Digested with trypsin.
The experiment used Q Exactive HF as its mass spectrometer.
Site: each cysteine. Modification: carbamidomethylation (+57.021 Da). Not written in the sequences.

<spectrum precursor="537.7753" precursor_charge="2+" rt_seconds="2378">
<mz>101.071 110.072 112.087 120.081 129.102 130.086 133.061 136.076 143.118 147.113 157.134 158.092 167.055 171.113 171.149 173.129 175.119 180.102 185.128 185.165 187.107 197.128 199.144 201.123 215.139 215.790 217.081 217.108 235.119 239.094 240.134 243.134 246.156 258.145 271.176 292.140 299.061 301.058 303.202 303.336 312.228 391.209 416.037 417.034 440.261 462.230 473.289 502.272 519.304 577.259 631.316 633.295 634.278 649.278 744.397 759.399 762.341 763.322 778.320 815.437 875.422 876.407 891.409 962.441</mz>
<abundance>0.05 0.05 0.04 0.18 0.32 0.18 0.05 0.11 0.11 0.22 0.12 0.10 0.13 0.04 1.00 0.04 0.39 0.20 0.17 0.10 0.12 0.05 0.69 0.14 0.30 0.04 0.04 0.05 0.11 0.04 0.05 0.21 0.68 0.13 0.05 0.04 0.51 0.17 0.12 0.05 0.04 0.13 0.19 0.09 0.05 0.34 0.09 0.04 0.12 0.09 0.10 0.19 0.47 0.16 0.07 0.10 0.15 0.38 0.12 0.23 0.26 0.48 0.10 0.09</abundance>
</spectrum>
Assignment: VVLEGN(deam)TDAR
Certainty: very high, 99%
Monoisotopic mass: 1073.5353 Da; Share of listed intensity explained: 46%; Cleavages seen: 7 of 9; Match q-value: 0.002; Precursor neutral mass: 1073.536 Da
Peak assignments:
- imm(R-NH3), 112.087
- y1-NH3, 158.092
- a2, 171.149
- y1, 175.119
- b2, 199.144
- int. LE-CO, 215.139
- int. N(deam)T, 217.081
- int. LE, 243.134
- y2, 246.156
- b3, 312.228
- y4, 462.230
- y5, 577.259
- y6, 634.278
- y7, 763.322
- y8, 876.407